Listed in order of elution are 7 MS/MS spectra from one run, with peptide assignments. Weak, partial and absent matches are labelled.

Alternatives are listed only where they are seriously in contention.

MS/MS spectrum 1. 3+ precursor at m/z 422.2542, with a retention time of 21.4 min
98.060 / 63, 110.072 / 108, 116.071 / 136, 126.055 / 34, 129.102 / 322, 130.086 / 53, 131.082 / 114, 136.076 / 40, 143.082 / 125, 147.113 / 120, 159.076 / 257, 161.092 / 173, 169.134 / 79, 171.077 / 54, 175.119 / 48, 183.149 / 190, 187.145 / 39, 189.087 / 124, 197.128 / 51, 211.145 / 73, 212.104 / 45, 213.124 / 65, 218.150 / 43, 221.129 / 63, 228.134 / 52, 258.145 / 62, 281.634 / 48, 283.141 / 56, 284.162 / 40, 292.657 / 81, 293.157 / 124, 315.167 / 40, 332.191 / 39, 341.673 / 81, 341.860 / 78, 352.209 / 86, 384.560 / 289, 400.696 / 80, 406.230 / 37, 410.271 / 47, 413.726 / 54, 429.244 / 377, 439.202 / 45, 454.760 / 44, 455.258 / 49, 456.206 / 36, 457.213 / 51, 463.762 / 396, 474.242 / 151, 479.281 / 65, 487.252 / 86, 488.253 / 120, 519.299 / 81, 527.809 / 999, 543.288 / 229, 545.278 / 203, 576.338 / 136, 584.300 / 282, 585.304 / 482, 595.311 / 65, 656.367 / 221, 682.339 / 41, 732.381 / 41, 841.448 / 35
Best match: none found

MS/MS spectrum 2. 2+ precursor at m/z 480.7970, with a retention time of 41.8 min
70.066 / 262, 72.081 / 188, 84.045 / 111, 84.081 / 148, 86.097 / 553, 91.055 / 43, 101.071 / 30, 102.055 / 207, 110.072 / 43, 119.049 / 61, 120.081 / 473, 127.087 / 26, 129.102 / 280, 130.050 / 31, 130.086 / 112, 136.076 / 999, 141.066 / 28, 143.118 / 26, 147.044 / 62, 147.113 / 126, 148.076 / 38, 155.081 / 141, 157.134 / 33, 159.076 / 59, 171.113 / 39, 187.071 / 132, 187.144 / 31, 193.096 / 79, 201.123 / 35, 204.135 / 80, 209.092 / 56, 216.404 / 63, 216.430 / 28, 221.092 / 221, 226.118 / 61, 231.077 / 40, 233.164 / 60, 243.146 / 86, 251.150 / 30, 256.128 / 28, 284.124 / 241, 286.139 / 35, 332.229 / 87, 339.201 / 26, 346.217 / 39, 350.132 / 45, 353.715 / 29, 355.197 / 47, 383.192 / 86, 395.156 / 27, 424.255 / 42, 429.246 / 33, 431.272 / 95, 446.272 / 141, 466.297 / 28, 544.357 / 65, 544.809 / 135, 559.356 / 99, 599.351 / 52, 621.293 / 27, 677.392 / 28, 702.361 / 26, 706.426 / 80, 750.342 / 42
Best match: unidentified
Part of the spectrum fits: YGEPGEVFINKGK (3+), giving y1 147.113, y2 204.135, b2 221.092, y3 332.229, b3 350.132, y4 446.272, y5 559.356, y6 706.426

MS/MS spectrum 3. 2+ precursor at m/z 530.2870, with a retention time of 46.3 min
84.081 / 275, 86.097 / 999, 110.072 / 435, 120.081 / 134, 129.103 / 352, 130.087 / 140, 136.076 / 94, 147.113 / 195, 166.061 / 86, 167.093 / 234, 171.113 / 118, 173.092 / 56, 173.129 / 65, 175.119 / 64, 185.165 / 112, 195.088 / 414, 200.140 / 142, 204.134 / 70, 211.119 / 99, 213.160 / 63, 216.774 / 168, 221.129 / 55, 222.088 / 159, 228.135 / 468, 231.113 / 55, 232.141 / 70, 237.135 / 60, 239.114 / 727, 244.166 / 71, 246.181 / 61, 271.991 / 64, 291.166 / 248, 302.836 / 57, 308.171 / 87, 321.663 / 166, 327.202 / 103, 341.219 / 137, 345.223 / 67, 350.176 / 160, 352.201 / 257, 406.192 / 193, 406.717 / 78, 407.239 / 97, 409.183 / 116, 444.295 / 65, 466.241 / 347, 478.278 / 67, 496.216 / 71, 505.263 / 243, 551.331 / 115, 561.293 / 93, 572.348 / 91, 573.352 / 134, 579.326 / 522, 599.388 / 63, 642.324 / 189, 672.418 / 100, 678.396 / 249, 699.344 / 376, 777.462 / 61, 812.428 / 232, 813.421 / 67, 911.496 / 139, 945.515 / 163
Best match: ATVNLLGDEK 20%; or GLGLDESGLAK 20%
Different peptides fit this precursor.
Fragment annotation, assuming the first:
ion	m/z
immonium K-NH3	84.081
immonium L/I	86.097
y1-H2O	129.103
y1-NH3	130.087
y1	147.113
b2	173.092
a3	244.166
y5	561.293

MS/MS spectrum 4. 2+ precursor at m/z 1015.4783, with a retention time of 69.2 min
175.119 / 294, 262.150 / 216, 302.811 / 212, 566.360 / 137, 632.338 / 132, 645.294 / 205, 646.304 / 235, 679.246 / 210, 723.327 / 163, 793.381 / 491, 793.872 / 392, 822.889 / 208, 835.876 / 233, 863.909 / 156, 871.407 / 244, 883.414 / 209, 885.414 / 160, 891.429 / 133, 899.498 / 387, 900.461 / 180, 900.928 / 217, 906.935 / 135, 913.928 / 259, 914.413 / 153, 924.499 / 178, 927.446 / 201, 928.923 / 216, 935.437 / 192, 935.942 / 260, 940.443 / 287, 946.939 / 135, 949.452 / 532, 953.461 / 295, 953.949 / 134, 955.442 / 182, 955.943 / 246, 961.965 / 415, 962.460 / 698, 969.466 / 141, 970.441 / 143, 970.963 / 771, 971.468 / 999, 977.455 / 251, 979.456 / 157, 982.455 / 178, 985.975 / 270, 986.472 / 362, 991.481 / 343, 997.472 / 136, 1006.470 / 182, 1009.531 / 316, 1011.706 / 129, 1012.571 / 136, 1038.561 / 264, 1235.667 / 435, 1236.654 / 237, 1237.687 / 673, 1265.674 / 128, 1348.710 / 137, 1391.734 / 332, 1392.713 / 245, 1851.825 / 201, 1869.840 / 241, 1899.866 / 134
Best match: unassigned

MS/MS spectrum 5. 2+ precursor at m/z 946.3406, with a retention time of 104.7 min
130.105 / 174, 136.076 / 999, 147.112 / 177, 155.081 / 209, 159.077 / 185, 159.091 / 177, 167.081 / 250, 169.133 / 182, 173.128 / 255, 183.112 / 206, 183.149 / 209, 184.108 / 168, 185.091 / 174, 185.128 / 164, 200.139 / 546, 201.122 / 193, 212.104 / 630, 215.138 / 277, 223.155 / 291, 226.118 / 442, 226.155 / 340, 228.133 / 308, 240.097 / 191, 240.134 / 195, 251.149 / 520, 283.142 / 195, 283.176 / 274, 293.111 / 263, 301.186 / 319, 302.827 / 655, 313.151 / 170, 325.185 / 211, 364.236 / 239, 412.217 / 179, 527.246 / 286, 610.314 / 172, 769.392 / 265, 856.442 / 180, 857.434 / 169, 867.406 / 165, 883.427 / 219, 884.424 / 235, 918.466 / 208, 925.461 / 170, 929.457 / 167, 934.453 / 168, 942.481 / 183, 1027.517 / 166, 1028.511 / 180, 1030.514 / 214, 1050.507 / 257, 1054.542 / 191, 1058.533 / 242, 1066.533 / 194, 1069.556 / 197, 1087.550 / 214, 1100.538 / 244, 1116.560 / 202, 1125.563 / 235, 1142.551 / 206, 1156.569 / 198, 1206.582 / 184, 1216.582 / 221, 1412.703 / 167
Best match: unassigned

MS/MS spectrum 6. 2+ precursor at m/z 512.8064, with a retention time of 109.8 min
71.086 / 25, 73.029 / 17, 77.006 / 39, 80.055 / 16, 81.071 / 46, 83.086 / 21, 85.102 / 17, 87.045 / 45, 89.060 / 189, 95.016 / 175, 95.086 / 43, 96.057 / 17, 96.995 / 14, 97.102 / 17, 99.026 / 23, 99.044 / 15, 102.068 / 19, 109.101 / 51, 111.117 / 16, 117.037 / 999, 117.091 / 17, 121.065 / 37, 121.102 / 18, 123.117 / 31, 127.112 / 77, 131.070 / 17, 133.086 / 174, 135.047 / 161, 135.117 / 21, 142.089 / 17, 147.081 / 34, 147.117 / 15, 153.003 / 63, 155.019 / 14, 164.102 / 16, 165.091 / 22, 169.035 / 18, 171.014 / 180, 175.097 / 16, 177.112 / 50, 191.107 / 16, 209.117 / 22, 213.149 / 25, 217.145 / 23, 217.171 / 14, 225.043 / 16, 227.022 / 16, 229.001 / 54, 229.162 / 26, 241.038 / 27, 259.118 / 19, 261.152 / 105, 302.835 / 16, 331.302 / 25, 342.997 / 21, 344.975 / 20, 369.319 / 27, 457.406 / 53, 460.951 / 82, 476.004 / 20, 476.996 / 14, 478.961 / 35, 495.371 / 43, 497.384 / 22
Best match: unidentified

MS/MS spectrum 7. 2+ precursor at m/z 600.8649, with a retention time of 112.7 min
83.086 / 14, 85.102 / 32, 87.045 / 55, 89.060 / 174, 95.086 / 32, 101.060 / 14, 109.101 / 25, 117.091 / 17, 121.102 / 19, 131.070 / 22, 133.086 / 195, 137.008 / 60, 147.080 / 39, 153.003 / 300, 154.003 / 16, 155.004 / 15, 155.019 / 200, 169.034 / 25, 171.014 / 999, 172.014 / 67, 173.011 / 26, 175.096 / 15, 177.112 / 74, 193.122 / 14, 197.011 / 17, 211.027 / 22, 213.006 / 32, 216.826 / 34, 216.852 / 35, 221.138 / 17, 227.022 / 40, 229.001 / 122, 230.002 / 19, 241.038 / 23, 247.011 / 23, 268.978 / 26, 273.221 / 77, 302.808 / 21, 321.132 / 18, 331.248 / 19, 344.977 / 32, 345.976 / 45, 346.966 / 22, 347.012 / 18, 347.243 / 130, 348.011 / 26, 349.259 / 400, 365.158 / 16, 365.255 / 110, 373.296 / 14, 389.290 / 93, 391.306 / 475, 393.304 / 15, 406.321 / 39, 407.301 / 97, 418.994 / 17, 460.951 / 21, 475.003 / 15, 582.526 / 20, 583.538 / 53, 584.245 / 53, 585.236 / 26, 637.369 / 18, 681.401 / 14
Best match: no peptide assigned

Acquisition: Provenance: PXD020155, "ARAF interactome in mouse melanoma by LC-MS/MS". The sample was sourced from Mus musculus. Conditions of this sample: strain: NRAS-mutated mouse melanoma cells; material: cultured melanoma cells; medium: HAM F-12 with 10% fetal bovine serum; extract: anti-ARAF immunoprecipitation, on-bead tryptic digest. The protease here was trypsin. Instrument: Q Exactive HF-X, HCD.